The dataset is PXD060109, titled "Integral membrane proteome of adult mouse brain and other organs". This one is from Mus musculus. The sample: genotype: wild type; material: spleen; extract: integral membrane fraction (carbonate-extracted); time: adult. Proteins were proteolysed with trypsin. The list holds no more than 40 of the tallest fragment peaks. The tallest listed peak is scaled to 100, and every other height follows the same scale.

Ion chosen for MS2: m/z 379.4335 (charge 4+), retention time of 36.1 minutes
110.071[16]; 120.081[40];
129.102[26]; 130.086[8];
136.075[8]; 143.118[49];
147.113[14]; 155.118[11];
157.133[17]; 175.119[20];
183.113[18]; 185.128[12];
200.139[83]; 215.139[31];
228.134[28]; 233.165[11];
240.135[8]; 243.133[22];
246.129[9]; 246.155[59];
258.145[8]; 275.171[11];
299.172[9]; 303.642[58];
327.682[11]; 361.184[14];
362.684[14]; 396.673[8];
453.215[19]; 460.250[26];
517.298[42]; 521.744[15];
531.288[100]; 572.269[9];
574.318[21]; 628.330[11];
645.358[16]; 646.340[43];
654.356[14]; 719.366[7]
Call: GLNSTHIADDRC[Carbamidomethyl]R [secure, 99%]
Modifications: carbamidomethylation on C12; Chemical formula: C59H99N23O22S; Cleavages seen: 7 of 12; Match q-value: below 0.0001; Source protein: LETM1 domain-containing protein 1 (Letmd1, Q924L1); Position in protein: 311-323; Organism: Mus musculus; Precursor neutral mass: 1513.705 Da
Peak assignments: 175.119: y1, 246.129: y3^2, 303.642: y4^2, 396.673: y6^2, 453.215: y7^2, 521.744: y8^2, 572.269: y9^2, 143.118: a2, 110.071: H immonium